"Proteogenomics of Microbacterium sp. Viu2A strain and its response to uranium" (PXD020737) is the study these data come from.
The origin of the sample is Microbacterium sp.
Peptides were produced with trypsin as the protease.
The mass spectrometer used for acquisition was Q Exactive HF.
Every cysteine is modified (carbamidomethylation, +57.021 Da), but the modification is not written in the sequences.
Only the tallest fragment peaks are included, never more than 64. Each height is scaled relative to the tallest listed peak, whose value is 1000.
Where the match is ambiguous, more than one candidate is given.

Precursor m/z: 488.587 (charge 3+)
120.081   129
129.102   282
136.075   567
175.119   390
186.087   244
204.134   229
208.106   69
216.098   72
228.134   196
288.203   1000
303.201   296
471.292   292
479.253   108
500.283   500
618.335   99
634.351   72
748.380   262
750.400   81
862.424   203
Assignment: KTGLAYSQDPDIR, 0.90
Modified residues: none | Chemical formula: C63H102N18O22 | Calculated monoisotopic mass: 1462.7416 Da | Matched intensity: 57% | Backbone bonds with an ion: 5 of 12 | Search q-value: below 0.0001 | Order not shown by the fragments: K1-A5, S7-D9, P10-D11
Matched peaks:
ion	m/z
Imm-Y	136.08
y_1	175.12
int SQ	216.10
y_2	288.20
b_5	471.29
y_4	500.28
b_6	634.35